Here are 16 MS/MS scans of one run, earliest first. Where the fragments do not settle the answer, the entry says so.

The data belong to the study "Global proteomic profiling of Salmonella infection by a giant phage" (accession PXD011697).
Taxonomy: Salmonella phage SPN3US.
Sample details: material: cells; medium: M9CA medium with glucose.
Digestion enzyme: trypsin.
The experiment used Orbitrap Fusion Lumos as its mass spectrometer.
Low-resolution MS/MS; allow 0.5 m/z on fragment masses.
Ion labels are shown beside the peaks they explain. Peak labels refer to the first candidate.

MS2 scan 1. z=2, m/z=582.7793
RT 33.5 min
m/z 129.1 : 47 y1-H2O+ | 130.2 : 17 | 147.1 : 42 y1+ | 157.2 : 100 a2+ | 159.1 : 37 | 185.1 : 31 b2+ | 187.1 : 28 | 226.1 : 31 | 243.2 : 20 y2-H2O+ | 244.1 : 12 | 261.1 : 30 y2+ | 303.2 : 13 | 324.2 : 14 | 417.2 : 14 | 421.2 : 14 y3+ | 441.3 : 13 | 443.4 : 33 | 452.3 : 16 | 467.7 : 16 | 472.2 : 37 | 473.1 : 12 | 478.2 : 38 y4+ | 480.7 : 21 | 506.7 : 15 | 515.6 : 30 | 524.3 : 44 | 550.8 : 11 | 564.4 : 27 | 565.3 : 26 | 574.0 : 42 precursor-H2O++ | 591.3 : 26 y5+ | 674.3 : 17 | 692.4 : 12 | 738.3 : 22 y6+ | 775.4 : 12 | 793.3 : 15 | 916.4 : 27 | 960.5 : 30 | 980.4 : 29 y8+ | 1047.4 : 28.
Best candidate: AINQM[Oxidation]LGC[Carbamidomethyl]NK
Estimated probability: 99%
Close rivals: none found

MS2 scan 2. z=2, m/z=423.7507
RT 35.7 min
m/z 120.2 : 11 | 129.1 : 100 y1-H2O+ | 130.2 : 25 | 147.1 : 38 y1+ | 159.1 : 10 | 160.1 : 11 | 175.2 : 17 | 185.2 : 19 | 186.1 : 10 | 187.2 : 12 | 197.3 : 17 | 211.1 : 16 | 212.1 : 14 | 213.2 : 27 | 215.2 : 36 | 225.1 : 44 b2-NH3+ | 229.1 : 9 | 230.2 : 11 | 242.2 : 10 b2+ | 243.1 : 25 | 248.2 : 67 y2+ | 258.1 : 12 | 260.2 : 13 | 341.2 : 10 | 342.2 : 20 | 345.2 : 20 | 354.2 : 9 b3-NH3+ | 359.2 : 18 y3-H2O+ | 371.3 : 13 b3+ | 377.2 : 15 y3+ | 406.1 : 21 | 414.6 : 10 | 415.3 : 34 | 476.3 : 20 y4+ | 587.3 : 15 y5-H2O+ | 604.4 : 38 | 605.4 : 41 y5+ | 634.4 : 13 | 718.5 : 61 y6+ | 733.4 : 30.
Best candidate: KLEVETK
Estimated probability: 99%
Close rivals: none found

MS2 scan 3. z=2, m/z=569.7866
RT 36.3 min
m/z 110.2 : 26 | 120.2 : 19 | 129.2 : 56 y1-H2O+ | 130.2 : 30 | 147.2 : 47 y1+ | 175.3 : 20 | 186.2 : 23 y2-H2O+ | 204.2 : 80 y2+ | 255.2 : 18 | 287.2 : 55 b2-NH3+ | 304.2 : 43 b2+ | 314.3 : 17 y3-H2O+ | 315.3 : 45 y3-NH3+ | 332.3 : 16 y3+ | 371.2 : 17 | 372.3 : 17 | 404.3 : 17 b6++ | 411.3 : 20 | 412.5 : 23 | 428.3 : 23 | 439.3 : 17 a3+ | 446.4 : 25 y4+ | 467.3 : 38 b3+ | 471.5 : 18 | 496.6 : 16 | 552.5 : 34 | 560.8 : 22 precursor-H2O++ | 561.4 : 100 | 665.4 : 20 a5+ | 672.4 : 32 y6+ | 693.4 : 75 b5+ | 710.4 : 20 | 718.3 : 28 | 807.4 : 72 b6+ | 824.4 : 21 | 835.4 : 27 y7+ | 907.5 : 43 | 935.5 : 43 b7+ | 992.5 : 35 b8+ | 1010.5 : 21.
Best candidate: FRYPENQGK
Estimated probability: 99%
Close rivals: none found

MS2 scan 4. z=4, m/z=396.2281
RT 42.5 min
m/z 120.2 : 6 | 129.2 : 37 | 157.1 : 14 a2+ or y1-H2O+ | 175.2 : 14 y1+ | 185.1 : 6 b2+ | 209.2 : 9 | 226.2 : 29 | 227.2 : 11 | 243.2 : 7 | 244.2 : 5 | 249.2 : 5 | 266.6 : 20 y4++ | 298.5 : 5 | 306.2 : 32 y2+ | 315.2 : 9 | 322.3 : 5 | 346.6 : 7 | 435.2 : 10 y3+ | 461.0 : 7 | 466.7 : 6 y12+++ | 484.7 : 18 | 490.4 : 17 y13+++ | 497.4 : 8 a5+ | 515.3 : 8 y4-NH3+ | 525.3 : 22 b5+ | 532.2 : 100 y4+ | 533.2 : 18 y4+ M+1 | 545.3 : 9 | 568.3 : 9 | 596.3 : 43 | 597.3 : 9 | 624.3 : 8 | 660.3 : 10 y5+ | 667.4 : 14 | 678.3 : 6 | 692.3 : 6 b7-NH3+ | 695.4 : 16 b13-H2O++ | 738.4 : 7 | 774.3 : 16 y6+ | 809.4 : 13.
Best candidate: LASRPLAVNKPEMR
Estimated probability: 98%
Close rivals: none found

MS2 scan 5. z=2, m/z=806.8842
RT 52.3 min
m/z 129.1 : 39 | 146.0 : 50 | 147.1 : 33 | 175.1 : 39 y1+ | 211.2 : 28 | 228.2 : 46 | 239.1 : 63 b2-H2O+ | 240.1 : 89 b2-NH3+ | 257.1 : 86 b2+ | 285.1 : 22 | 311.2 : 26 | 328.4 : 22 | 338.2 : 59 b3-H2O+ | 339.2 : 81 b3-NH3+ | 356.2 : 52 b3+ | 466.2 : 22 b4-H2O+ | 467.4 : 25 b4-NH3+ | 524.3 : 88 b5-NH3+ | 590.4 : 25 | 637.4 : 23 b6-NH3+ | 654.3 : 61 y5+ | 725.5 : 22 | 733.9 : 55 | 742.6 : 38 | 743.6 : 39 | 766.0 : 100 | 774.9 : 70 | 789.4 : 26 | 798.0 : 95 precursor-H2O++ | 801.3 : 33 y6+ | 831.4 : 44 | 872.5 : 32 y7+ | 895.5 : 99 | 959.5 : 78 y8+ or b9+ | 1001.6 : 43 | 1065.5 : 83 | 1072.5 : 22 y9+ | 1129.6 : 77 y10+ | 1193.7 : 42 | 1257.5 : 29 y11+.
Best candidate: QQVQGLSAM[Oxidation]GQM[Oxidation]FR
Estimated probability: 99%
Close rivals: none found

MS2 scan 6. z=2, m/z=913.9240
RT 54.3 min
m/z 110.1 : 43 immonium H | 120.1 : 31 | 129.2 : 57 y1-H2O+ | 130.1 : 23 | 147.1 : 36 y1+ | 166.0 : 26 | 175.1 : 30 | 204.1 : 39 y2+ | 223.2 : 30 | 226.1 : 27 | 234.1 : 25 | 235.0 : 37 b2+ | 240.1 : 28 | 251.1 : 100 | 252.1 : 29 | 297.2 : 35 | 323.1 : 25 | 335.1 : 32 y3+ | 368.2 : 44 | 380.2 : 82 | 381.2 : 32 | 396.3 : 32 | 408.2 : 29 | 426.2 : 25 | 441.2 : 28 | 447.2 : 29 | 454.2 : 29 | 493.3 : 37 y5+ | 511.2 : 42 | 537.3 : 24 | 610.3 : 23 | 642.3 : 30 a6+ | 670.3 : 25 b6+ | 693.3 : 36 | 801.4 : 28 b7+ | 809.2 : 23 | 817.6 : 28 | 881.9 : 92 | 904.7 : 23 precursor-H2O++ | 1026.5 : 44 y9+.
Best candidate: AYIGQHMPLYC[Carbamidomethyl]SAMGK
Estimated probability: 90%
Close rivals: none found

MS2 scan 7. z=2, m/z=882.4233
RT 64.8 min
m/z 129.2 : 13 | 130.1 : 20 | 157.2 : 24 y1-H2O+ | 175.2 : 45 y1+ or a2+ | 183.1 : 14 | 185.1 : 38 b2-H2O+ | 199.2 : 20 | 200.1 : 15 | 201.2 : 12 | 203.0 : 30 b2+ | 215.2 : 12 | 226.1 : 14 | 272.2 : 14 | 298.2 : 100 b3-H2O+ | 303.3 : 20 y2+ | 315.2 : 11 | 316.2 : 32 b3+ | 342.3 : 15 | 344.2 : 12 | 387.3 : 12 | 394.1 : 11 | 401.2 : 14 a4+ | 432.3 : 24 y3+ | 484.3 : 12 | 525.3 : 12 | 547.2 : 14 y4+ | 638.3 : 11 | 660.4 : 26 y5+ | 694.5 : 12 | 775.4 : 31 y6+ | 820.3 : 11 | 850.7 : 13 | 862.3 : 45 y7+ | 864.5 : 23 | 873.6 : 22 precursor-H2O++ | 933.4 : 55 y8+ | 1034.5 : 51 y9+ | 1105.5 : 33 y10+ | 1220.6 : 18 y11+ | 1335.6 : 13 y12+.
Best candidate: TTILDDATASDIDEQR
Estimated probability: 99%
Close rivals: none found

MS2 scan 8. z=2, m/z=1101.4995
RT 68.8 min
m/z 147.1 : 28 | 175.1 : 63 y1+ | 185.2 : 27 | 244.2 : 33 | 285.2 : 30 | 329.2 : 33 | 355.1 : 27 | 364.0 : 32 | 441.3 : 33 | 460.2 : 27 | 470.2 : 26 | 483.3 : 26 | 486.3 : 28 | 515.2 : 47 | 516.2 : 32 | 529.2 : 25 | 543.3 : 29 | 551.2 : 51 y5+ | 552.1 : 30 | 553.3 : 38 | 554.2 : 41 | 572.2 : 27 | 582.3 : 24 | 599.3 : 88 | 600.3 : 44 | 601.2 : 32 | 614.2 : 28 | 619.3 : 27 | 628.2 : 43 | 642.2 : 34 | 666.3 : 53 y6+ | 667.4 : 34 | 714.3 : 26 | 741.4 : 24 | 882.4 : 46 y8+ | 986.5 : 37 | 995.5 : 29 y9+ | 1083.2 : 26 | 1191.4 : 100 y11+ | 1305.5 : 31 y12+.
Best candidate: MGTM[Oxidation]DPTFNPVITDDSAAFR
Estimated probability: 65%
Close rivals: M[Oxidation]GTMDPTFNPVITDDSAAFR (confidence 25%)
The fragments leave the site open.

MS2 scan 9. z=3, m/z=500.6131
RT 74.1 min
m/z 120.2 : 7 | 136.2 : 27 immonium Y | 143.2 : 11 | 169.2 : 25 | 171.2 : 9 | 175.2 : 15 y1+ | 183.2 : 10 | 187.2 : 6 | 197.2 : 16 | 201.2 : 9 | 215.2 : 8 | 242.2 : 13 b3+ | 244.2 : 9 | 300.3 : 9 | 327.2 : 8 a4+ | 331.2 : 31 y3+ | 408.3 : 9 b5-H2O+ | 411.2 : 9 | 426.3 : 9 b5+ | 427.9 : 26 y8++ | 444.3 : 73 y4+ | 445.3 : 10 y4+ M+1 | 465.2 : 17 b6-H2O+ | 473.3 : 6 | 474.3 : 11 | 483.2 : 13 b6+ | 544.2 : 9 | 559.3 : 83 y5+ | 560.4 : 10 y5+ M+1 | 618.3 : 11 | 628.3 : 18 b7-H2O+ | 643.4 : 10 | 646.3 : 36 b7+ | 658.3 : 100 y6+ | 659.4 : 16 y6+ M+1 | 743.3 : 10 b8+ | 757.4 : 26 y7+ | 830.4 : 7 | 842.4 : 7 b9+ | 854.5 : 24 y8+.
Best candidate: SGPLAGYPVVDLGVR
Estimated probability: 99%
Close rivals: none found

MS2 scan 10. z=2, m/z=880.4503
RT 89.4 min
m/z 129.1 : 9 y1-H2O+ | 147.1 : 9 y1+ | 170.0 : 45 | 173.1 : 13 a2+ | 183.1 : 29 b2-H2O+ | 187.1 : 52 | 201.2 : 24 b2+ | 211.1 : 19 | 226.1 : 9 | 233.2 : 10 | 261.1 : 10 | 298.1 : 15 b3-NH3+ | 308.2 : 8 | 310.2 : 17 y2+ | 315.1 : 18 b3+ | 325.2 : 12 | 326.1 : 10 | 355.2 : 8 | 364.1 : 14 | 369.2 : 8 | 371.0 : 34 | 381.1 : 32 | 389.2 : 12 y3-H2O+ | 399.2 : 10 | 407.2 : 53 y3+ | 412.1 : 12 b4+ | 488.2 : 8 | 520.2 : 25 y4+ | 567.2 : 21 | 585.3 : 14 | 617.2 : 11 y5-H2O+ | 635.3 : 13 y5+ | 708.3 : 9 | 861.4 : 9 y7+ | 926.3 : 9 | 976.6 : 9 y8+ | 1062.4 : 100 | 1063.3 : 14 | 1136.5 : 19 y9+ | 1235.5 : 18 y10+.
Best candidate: AENPIVC[Carbamidomethyl]DIIDLPYK
Estimated probability: 99%
Close rivals: none found

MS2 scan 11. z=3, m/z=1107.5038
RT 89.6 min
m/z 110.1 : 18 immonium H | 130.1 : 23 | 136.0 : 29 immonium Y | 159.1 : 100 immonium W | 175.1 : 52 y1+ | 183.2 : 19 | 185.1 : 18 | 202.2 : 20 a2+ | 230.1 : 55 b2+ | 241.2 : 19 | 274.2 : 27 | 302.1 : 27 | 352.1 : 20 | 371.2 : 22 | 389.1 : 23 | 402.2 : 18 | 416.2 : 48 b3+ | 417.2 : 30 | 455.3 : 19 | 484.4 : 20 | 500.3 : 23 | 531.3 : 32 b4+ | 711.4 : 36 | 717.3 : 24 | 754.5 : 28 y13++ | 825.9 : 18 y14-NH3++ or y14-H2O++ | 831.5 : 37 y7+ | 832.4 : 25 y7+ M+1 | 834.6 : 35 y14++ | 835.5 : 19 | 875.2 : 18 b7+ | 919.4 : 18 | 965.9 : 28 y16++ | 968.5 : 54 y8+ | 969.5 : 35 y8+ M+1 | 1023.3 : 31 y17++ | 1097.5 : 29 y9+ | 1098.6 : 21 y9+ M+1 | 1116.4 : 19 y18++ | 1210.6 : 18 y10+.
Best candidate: NDWDSQEQSWDYVC[Carbamidomethyl]SPLLEHNSTQLLR
Estimated probability: 99%
Close rivals: none found

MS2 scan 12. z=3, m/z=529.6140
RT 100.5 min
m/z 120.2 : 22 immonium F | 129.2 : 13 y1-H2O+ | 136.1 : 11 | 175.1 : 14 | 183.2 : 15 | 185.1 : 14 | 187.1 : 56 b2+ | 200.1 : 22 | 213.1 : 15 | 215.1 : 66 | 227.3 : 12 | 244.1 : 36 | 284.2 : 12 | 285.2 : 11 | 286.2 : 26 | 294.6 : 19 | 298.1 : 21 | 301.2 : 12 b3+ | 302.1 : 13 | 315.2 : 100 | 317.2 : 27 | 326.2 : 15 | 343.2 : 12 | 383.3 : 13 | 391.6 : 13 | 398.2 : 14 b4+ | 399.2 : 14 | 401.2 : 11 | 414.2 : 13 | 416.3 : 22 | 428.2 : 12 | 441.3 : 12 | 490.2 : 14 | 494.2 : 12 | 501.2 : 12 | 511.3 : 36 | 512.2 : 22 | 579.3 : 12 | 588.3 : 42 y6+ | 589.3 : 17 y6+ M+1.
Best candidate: ADNPFDLLLPAAMAK
Estimated probability: 90%
Close rivals: none found

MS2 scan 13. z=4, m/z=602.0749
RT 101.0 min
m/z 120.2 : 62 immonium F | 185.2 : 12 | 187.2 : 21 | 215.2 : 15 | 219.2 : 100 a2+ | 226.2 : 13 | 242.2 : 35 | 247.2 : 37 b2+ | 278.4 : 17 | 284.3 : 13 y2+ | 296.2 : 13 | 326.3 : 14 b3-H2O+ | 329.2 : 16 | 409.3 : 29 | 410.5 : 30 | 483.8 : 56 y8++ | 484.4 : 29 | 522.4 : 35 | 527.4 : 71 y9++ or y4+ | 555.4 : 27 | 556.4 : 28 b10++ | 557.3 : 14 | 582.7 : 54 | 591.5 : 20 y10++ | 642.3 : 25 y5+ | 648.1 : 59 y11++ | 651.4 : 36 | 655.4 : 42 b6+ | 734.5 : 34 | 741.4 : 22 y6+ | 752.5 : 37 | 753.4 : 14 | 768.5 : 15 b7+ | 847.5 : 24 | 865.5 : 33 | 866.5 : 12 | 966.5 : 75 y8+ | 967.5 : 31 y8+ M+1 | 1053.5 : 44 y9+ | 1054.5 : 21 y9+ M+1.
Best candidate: FVPPTLIETILQSPQVDNEHK
Estimated probability: 99%
Close rivals: none found

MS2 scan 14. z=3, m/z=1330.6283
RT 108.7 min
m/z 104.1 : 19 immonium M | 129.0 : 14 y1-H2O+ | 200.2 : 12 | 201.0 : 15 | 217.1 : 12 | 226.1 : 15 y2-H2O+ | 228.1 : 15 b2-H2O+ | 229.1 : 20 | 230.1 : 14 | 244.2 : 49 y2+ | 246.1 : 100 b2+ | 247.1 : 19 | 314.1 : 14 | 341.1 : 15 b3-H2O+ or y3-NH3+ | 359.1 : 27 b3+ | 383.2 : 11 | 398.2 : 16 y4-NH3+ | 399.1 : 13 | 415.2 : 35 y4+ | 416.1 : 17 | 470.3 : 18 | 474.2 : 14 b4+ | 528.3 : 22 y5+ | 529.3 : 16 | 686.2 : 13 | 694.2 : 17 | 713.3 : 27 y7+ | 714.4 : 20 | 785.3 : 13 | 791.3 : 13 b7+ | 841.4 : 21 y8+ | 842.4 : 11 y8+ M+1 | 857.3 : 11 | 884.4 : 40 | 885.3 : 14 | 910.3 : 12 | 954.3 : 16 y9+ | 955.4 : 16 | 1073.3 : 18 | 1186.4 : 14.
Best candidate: MNIDTDTQWATWEGVLNYYKENEAYLQGQLGNPK
Estimated probability: 90%
Close rivals: none found

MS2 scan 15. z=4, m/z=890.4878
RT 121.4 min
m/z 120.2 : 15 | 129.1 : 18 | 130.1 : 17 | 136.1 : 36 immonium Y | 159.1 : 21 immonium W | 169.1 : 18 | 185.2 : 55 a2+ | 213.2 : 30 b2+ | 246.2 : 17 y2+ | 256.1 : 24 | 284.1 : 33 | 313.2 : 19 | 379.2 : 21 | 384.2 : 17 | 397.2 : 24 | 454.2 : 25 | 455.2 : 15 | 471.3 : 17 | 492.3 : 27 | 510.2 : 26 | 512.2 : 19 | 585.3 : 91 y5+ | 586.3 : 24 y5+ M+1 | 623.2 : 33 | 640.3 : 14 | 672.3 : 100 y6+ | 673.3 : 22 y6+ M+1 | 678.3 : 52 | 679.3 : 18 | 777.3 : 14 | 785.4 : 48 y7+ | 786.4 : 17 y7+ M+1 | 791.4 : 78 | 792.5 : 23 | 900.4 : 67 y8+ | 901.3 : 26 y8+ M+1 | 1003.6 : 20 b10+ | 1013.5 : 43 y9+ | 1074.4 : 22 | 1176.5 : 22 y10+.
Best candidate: VIPAPLLGEIPWLGVSPSQAATGQYLDLSPLERA
Estimated probability: 90%
Close rivals: none found

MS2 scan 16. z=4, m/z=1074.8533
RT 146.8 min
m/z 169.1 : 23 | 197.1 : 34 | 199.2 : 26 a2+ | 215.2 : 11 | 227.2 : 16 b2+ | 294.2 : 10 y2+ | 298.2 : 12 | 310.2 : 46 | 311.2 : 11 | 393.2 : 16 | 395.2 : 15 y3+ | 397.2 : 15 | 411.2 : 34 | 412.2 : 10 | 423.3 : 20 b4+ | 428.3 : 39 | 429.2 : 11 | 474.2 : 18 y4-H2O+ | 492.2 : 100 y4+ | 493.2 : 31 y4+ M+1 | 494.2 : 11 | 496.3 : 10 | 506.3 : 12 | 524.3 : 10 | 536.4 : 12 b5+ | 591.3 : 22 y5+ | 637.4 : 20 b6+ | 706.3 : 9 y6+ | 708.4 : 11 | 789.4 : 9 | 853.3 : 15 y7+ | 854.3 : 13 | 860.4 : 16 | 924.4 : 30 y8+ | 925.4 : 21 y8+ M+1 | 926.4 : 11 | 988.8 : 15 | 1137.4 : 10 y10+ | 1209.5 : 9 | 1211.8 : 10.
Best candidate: ILPVLTPTVVVGTDLETLALRPDAYILTLANVAFDVPTM[Oxidation]K
Estimated probability: 90%
Close rivals: none found